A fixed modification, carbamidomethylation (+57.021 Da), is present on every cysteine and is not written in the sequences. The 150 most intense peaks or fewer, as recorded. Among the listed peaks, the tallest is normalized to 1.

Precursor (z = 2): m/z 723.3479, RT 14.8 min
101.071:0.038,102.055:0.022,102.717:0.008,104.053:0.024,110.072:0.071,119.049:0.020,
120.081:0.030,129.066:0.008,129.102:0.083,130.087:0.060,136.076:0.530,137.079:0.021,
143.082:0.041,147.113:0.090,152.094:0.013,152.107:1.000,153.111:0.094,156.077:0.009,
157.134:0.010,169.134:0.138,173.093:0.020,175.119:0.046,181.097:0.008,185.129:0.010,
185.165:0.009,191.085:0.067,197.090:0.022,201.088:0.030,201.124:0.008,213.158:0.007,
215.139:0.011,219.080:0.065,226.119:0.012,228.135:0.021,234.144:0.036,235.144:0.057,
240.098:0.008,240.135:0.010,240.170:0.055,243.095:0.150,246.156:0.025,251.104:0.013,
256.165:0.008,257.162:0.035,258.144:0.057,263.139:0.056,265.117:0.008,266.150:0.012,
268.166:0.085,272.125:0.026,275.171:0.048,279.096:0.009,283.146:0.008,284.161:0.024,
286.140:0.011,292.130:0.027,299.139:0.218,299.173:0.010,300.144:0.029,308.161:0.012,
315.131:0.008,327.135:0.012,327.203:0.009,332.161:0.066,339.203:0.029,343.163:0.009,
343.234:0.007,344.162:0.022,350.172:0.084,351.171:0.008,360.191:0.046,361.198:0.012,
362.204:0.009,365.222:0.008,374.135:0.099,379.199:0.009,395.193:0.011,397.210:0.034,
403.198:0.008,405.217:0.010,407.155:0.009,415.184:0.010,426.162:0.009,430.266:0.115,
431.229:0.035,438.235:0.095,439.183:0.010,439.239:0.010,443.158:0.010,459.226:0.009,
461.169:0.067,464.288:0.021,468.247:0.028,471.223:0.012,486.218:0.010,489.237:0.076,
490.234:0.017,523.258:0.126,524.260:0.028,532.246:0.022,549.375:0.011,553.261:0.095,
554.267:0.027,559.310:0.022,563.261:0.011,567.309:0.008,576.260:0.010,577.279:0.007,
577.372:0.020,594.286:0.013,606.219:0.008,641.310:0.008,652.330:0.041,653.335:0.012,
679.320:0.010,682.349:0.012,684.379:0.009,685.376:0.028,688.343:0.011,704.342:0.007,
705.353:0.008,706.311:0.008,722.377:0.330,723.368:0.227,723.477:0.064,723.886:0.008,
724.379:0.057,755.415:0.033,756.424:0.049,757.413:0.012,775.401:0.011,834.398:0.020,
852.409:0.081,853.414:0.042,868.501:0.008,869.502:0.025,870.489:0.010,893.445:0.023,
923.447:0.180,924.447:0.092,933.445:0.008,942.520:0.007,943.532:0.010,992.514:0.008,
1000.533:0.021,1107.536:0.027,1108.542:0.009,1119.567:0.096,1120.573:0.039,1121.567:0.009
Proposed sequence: YYK(+68.03)AEAVDYQK
Posterior probability: 90%
Chemical formula: C68H96N14O21
Theoretical neutral mass: 1444.6874 Da
Matched intensity: 36%
Cleavages seen: 8 of 10
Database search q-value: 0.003
Species: Escherichia coli
Precursor neutral mass: 1444.681 Da
Order not shown by the fragments: E5-A6
Labelled peaks: Q immonium (101.07) | E immonium (102.06) | y1-H2O (129.10) | y1-NH3 (130.09) | Y immonium (136.08) | Y immonium isotope (137.08) | y1 (147.11) | y2-H2O (257.16) | y2-NH3 (258.14) | AEA internal (272.13) | y2 (275.17) | AVD internal (286.14) | a2 (299.14) | a2 isotope (300.14) | b2 (327.14) | K(+68.03)AE-H2O internal (379.20) | K(+68.03)AE internal (397.21) | DYQ internal (407.16) | EAVD internal (415.18) | YK(+68.03)A internal (431.23) | y3 (438.24) | y3 isotope (439.24) | K(+68.03)AEA internal (468.25) | b3 (523.26) | b3 isotope (524.26) | y4 (553.26) | y4 isotope (554.27) | b4 (594.29) | y5 (652.33) | y5 isotope (653.34) | y6-H2O (705.35) | b5-NH3 (706.31) | y7-H2O (834.40) | y7 (852.41) | y7 isotope (853.41) | b7 (893.45) | y8 (923.45) | y8 isotope (924.45) | y9 (1119.57) | y9 isotope (1120.57) | y9 2nd isotope (1121.57)

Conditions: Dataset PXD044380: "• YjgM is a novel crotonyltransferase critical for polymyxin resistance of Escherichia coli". Species: Escherichia coli. Whole-cell protein digested with trypsin; crotonyl-lysine peptides enriched with anti-crotonyl resin; nanoLC on a 15 cm C18 column with a 40 min gradient; NSI Q Exactive Plus MS/MS. The sample: material: whole-cell protein; genotype: wild type; extract: crotonyl-lysine peptide enrichment. The protease here was trypsin. Fragmentation mode: HCD.